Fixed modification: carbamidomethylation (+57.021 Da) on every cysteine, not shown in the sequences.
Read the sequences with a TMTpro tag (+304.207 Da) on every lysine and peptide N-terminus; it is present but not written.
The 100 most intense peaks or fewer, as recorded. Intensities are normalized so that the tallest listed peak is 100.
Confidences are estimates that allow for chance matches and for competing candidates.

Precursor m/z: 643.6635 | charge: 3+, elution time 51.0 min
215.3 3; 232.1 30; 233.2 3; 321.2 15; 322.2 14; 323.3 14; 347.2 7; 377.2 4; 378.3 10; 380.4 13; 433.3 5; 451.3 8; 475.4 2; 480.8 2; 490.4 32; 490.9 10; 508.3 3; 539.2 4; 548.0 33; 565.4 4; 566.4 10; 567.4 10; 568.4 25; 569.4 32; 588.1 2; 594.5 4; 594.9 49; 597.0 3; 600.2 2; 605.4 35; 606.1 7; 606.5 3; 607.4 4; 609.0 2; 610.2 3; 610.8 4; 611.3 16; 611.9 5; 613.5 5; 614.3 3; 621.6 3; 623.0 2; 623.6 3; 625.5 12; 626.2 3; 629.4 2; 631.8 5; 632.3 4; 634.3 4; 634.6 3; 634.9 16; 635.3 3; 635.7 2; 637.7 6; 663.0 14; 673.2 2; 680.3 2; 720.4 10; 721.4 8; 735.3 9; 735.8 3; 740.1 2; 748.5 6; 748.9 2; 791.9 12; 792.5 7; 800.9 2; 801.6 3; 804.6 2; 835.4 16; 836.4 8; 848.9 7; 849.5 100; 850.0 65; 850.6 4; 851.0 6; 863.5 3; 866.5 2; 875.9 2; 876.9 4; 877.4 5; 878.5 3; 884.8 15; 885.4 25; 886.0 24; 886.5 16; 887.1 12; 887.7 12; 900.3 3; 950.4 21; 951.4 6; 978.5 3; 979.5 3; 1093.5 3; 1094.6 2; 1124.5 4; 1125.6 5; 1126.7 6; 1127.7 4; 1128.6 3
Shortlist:
1. QGDDDDSKIN(deam)GR (99%)
Modifications: deamidation on N10
Monoisotopic mass: 1927.9732 Da
Bond coverage: 7 of 11
Protein match: Pumilio homolog 2 (PUM2, Q8TB72)
Residues: 148-159
Organism: Homo sapiens
Neutral mass: 1927.969 Da
Order not fixed by the main ion series: G2-D3, S7-K8, G11-R12
Peak labels: y2 = 232.1; y3 = 347.2; y7^2+ = 548.0; y9^2+ = 663.0; y11^2+ = 748.9; b1 = 433.3; b5 = 835.4; b6 = 950.4; b8^2+ = 735.3; b9^2+ = 791.9; b10^2+ = 849.5; y6^2+ or b2 = 490.4; y8^2+ or b3 = 605.4; b4 or y10^2+ = 720.4; b5 iso1 = 836.4; b6 iso1 = 951.4

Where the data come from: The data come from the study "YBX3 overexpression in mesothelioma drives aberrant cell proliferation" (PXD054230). Taxon: Homo sapiens. The sample: material: cultured cells; extract: OOPS interface (RNA-bound proteins); mixed conditions: mesothelioma patient-derived cell lines 7T, 8T, 13T and healthy primary control cells. The proteins had been digested by trypsin. Fragment spectra were generated by CID and measured on Orbitrap Fusion Lumos. MS2 resolution: low (0.5 m/z tolerance).